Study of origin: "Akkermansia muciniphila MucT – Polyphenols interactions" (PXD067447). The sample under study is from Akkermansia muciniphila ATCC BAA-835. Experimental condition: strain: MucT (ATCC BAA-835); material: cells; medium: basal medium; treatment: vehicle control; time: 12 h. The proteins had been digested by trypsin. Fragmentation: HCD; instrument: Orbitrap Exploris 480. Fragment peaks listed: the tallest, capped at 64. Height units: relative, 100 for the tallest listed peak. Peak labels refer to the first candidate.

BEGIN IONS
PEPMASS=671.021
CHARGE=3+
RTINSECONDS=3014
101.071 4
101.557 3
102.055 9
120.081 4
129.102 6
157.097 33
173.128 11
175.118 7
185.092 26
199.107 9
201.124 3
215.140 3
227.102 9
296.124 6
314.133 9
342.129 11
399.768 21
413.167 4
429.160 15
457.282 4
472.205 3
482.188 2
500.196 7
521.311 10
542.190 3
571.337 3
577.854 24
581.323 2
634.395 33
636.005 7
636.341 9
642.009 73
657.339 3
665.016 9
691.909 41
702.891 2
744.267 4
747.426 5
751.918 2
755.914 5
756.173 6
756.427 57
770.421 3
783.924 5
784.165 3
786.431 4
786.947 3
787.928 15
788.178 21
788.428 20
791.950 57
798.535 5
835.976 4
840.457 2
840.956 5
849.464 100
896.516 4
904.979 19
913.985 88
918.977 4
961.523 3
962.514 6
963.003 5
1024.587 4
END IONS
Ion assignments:
175.118,y(1) +R
798.535,y(7)
399.768,y(7)²⁺
457.282,y(8)²⁺ +D
521.311,y(9)²⁺ +Q
577.854,y(10)²⁺ +L
634.395,y(11)²⁺ +I
691.909,y(12)²⁺ +D
756.427,y(13)²⁺ +E
791.950,y(14)²⁺ +A
849.464,y(15)²⁺ +D
913.985,y(16)²⁺ +E
962.514,y(17)²⁺ +P
642.009,y(17)³⁺
185.092,b(2) +SP
314.133,b(3) +E
429.160,b(4) +D
500.196,b(5) +A
744.267,b(7) +ED
918.977,b(17)²⁺
1024.587,y(9)-NH3
747.426,y(13)-H2O²⁺
840.457,y(15)-H2O²⁺
840.956,y(15)-NH3²⁺
904.979,y(16)-H2O²⁺
296.124,b(3)-H2O
482.188,b(5)-H2O
157.097,a(2)
472.205,a(5)
665.016,prec-H2O³⁺
199.107,int(PE-CO)
227.102,int(PE)
342.129,int(PED)
413.167,int(PEDA)
101.071,imm Q
102.055,imm E
Hits: {"SPEDAEDILQDALVRLAR": "99%"}
Modified residues: none
Elemental formula: C85H143N25O31
Calculated monoisotopic mass: 2010.0382 Da
Explained intensity: 82%
Protein match: RNA polymerase, sigma-24 subunit, ECF subfamily (Amuc_1842, B2UN48)
Protein positions: 55-72
Protein's organism: Akkermansia muciniphila
Observed mass: 2010.041 Da
Stretches of unproven order: A12-A17